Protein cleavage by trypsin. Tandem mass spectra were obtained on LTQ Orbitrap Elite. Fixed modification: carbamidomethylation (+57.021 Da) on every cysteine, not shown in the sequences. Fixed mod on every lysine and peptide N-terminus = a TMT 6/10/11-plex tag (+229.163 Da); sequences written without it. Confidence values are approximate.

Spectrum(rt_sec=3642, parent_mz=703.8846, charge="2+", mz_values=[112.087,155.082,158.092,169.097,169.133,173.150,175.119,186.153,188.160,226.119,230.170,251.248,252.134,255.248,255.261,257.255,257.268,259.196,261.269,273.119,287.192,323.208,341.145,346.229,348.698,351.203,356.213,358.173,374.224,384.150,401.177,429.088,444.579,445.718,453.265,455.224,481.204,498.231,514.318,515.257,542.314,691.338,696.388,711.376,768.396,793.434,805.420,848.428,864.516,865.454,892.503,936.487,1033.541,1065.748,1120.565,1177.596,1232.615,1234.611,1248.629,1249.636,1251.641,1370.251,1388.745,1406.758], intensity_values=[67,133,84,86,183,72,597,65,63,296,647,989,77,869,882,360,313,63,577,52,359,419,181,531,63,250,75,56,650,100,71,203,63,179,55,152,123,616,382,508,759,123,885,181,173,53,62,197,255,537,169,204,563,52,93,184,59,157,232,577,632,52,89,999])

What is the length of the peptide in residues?
12 residues long.

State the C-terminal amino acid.
R = arginine.

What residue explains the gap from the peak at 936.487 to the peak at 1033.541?
It works out to 97.054, which fits proline (P) (residue mass 97.053).

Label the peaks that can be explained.
175.119 [y(1)], 515.257 [y(4)], 711.376 [y(6)], 768.396 [y(7)], 865.454 [y(8)], 936.487 [y(9)], 1033.541 [y(10)], 1120.565 [y(11)], 287.192 [b(1)], 374.224 [b(2)], 542.314 [b(4)], 696.388 [b(6)], 793.434 [b(7)], 892.503 [b(8)], 158.092 [y(1)-NH3], 273.119 [y(2)-NH3], 401.177 [y(3)-NH3], 498.231 [y(4)-NH3], 848.428 [y(8)-NH3], 356.213 [b(2)-H2O], 453.265 [b(3)-H2O], 259.196 [a(1)], 346.229 [a(2)], 514.318 [a(4)], 864.516 [a(8)], 1406.758 [precursor], 226.119 [internal APG], 252.134 [internal PGP], 341.145 [internal PQD], 351.203 [internal PGPV], 112.087 [Imm-R-NH3], 230.170 [intact tag]

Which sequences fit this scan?
GSPAPGPVPQDR [99%]